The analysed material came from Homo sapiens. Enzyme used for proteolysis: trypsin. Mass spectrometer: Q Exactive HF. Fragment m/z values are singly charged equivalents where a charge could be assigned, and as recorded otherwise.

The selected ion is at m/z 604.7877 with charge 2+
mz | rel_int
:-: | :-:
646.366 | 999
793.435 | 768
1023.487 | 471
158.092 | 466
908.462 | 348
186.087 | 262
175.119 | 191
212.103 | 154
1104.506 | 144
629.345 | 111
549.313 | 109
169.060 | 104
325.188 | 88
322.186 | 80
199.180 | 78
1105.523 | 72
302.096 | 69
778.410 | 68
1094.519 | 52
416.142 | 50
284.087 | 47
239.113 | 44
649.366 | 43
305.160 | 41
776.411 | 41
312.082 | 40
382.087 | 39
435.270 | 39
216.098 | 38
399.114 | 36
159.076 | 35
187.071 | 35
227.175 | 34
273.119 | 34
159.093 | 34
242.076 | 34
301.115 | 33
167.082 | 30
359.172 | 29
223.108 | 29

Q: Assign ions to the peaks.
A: {"175.119": "y1", "322.186": "y2", "435.270": "y3", "549.313": "y4", "646.366": "y5", "793.435": "y6", "908.462": "y7", "1023.487": "y8", "1094.519": "y9", "186.087": "b2", "301.115": "b3", "416.142": "b4", "305.160": "y2-NH3", "629.345": "y5-NH3", "776.411": "y6-NH3", "169.060": "b2-NH3", "284.087": "b3-NH3", "399.114": "b4-NH3", "158.092": "a2", "273.119": "a3", "159.076": "internal-AD-CO", "187.071": "internal-AD", "212.103": "internal-PN", "302.096": "internal-ADD", "325.188": "internal-PNL", "359.172": "internal-FPN"}

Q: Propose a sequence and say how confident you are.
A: NADDFPNLFR
Probability: 0.99
Other possibilities: none

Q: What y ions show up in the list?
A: y1, y2, y3, y4, y5, y6, y7, y8 and y9.